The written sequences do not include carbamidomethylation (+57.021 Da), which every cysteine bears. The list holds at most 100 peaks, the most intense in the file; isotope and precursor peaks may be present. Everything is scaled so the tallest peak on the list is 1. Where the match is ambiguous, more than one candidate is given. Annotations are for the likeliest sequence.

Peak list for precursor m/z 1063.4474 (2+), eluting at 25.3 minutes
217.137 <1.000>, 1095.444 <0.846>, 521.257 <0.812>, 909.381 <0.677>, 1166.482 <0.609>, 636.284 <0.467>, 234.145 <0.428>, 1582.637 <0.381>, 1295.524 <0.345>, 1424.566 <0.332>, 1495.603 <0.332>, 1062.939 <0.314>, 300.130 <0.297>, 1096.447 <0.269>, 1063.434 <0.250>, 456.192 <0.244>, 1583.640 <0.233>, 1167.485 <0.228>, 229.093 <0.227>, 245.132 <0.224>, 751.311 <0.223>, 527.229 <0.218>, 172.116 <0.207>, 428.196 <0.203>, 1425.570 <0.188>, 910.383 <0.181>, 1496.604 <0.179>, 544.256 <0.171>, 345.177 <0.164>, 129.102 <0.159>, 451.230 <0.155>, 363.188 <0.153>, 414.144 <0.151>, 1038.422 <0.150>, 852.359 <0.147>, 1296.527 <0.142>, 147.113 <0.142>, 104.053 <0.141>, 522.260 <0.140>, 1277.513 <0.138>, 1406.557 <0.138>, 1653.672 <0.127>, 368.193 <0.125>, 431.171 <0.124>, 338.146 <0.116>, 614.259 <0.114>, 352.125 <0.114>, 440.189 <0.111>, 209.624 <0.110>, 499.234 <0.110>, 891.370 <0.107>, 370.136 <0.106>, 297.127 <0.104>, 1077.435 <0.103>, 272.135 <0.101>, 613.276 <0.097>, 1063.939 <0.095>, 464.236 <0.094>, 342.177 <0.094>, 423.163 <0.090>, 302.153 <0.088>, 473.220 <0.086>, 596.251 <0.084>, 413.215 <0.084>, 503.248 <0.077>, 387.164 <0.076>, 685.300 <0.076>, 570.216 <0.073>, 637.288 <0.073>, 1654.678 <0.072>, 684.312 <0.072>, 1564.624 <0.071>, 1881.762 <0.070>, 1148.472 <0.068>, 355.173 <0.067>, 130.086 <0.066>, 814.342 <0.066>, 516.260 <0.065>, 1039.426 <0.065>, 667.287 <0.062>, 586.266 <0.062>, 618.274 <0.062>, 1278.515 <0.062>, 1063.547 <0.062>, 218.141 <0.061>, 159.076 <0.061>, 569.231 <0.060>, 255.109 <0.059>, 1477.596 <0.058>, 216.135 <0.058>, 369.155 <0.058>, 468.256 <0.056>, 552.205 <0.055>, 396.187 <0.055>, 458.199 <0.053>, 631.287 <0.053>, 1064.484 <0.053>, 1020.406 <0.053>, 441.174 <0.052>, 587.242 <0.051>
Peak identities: 147.11 = y1, 234.15 = y2, 363.19 = y3, 464.24 = y4, 521.26 = y5, 636.28 = y6, 751.31 = y7, 852.36 = y8, 909.38 = y9, 1038.42 = y10, 1095.44 = y11, 1166.48 = y12, 1295.52 = y13, 1424.57 = y14, 1495.60 = y15, 1582.64 = y16, 1653.67 = y17, 1881.76 = y20, 245.13 = b2, 302.15 = b3, 473.22 = b5, 544.26 = b6, 631.29 = b7, 129.10 = y1-H2O, 130.09 = y1-NH3, 216.14 = y2-H2O, 345.18 = y3-H2O, 503.25 = y5-H2O, 618.27 = y6-H2O, 891.37 = y9-H2O, 1020.41 = y10-H2O, 1077.44 = y11-H2O, 1148.47 = y12-H2O, 1277.51 = y13-H2O, 1406.56 = y14-H2O, 1477.60 = y15-H2O, 1564.62 = y16-H2O, 456.19 = b5-NH3, 527.23 = b6-NH3, 613.28 = b7-H2O, 614.26 = b7-NH3, 684.31 = b8-H2O, 685.30 = b8-NH3, 814.34 = b9-NH3, 217.14 = a2, 516.26 = a6, 159.08 = int. AS, 229.09 = int. GGN, 300.13 = int. GGNA, 342.18 = int. IGGN, 104.05 = imm(M), 218.14 = a2 isotope, 522.26 = y5 isotope, 637.29 = y6 isotope, 910.38 = y9 isotope, 1039.43 = y10 isotope, 1096.45 = y11 isotope, 1167.49 = y12 isotope, 1278.52 = y13-H2O isotope, 1296.53 = y13 isotope, 1425.57 = y14 isotope, 1496.60 = y15 isotope, 1583.64 = y16 isotope, 1654.68 = y17 isotope
Potential peptides:
#1 MIGGNASAEEAGEGTDDGTESK (99%)
Modified residues: none; Formula: C82H132N24O40S; Bonds covered: 19 of 21; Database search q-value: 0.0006; Measured neutral mass: 2124.880 Da

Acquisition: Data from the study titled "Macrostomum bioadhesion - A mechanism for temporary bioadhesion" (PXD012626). Sample source (organism): Macrostomum lignano. Proteins were proteolysed with trypsin. The fragmentation method was HCD, and the measurements were made on Q Exactive.